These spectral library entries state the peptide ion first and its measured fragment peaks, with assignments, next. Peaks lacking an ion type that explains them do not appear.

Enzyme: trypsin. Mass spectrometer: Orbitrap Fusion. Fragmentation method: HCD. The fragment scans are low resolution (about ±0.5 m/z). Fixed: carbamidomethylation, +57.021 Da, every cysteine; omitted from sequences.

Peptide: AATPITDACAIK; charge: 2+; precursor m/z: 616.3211
(494.94 | 100) = y(9)++
(778.41 | 75) = y(7)
(988.54 | 64) = y(9)
(536.46 | 41) = y(10)-H2O++
(989.52 | 31) = y(9) 13C
(891.46 | 26) = y(8)
(545.38 | 25) = y(10)++
(779.37 | 21) = y(7) 13C
(244.08 | 19) = b(3)
(607.49 | 17) = parent-H2O++
(143.04 | 15) = b(2)
(485.92 | 13) = y(9)-H2O++
(562.31 | 12) = y(5)
(677.36 | 11) = y(6)
(892.40 | 10) = y(8) 13C
(147.08 | 8) = y(1)
(491.29 | 4) = y(4)
(1089.55 | 3) = y(10)
(129.08 | 3) = y(1)-H2O
(226.10 | 3) = b(3)-H2O
(446.43 | 3) = y(8)++
(527.30 | 2) = a(6)
(678.32 | 2) = y(6) 13C
(436.20 | 2) = b(5)-H2O
(260.11 | 2) = y(2)
(563.30 | 2) = y(5) 13C
(331.21 | 2) = y(3)
(323.14 | 2) = b(4)-H2O
(1090.52 | 2) = y(10) 13C
P(correct): 99%